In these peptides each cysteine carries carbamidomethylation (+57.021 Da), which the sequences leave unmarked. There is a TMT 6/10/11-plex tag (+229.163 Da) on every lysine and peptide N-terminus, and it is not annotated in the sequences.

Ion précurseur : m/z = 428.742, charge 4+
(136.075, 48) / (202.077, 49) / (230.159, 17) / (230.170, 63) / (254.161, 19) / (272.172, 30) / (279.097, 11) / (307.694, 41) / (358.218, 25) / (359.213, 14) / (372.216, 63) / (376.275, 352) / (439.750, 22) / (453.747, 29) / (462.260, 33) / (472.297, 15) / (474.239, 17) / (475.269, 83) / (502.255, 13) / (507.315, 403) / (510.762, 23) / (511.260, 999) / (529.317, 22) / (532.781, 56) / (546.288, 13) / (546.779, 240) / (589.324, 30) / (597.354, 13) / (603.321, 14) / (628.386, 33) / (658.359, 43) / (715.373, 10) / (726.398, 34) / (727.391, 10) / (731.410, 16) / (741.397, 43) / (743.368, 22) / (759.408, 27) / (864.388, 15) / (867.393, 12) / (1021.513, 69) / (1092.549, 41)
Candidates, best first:
1. IRDEYDAIMK (prob. 99%)
Modifications: only the fixed ones | Molecular formula: C70[13C]8H128N16[15N]2O22S | Monoisotopic mass: 1710.9380 Da | Share of listed intensity explained: 78% | Bond coverage: 7 of 9 | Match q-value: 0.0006 | Measured neutral mass: 1710.939 Da | Order taken from the database: I1-D3
Assigned peaks: y1 +K 376.275; y2 +M 507.315; y2^2 254.161; b3^2 +IRD 307.694; b4^2 +E 372.216; b5^2 +Y 453.747; b6 +D 1021.513; b6^2 511.260; b7 +A 1092.549; b7^2 546.779; b8^2 +I 603.321; b3-NH3 597.354; b4-NH3 726.398; b6-H2O^2 502.255; int(YD) 279.097; imm(Y) 136.075; tag ion 230.170

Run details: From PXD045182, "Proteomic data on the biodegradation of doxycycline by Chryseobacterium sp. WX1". The analysed material came from Chryseobacterium sp. P567. Sample conditions: strain: WX1; material: cells; time: 24 h; medium: doxycycline degradation medium. The enzyme used for digestion was trypsin. MS/MS on Orbitrap Exploris 480, fragmentation by HCD.